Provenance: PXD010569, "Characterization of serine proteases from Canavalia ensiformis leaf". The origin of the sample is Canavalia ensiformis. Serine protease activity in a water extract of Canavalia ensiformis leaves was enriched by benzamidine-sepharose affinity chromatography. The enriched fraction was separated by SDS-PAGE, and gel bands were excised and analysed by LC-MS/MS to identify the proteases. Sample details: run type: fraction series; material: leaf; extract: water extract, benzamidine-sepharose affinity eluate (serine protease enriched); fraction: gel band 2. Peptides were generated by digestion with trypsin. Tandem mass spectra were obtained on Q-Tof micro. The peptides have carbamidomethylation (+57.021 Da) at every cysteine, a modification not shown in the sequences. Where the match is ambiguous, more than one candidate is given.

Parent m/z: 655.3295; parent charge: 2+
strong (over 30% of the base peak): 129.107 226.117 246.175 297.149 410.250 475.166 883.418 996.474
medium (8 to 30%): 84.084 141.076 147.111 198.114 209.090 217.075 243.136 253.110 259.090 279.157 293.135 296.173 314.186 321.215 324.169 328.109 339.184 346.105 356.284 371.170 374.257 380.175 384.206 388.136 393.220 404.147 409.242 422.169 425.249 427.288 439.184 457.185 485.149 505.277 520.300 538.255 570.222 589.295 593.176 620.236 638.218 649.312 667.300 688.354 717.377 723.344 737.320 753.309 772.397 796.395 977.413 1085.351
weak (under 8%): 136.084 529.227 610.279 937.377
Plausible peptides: {"ANKISEEEYVK": "fairly confident"}
Molecular formula: C57H92N14O21; Calculated mass: 1308.6561 Da; Error: -8.9 ppm; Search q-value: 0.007; Precursor neutral mass: 1308.644 Da
Ion assignments: 883.418 (y7), 996.474 (y8), 409.242 (y3), 296.173 (b3-H2O), 147.111 (y1), 649.312 (y5-H2O), 314.186 (b3), 772.397 (b7)